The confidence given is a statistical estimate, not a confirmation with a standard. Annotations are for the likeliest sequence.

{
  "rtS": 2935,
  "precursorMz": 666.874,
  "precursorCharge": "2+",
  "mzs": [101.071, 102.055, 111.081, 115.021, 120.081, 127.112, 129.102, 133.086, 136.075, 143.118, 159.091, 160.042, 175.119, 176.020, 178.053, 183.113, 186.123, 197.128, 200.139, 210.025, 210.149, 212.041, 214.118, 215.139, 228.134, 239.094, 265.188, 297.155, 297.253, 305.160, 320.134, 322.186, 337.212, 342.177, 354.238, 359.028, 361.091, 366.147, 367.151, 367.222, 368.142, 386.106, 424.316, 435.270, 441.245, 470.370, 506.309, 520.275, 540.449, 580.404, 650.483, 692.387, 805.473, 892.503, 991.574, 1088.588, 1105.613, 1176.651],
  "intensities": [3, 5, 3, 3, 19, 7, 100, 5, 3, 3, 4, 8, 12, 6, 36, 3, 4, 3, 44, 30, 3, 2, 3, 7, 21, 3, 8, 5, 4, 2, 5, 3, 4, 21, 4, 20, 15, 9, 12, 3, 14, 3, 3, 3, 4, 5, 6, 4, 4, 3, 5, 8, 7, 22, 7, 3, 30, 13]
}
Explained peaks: 175.119 y1+ +R, 322.186 y2+ +F, 435.270 y3+ +L, 506.309 y4+ +A, 692.387 y5+ +W, 805.473 y6+ +L, 892.503 y7+ +S, 991.574 y8+ +V, 1105.613 y9+ +N, 1176.651 y10+ +A, 228.134 b2+ +(+57.02)-VA, 342.177 b3+ +N, 441.245 b4+ +V, 305.160 y2-NH3+, 1088.588 y9-NH3+, 129.102 a1+, 200.139 a2+, 186.123 int NV-CO, 214.118 int NV, 120.081 immonium F, 159.091 immonium W
Peptide call: (+57.02)-VANVSLWALFR, moderate
Neutral mass: 1331.733 Da

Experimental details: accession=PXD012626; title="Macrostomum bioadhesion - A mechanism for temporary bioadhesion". The sample under study is from Macrostomum lignano. Recorded for this sample: strain: DV1; material: adhesive footprints. Cleavage enzyme: trypsin. Measured on Q Exactive (HCD).